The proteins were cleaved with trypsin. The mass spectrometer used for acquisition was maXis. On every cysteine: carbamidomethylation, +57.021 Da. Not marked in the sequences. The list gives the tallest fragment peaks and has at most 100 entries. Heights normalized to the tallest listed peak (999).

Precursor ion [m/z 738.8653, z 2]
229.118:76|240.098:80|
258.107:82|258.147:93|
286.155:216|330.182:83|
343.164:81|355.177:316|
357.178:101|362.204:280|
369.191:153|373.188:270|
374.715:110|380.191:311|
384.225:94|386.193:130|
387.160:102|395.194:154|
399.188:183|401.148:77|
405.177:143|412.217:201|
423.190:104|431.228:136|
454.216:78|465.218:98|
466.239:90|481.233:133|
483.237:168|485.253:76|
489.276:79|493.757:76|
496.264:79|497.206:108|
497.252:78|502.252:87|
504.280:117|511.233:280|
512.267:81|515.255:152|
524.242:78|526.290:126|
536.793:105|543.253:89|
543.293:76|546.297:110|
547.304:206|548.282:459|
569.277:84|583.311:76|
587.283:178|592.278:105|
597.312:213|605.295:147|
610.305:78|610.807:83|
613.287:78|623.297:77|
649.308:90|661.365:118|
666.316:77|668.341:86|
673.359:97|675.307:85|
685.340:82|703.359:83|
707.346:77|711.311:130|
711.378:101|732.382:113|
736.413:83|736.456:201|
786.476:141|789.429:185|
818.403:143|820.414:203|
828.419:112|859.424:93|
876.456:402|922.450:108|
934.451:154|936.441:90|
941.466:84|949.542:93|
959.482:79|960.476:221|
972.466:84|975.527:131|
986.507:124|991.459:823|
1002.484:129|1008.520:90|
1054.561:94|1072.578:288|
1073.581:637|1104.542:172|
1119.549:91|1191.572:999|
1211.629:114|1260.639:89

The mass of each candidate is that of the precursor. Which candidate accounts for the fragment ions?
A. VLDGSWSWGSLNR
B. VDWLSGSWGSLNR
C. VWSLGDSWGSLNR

Chosen: C (VWSLGDSWGSLNR).

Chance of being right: 99%
Ion assignments: internal SLG 258.147, b2 286.155, b3-H2O 355.177, b3 373.188, y4 489.276, b5 543.293, y5 546.297, y11-H2O^2 587.283, y6 732.382, y8 934.451, y9 991.459, y10 1104.542, y11 1191.572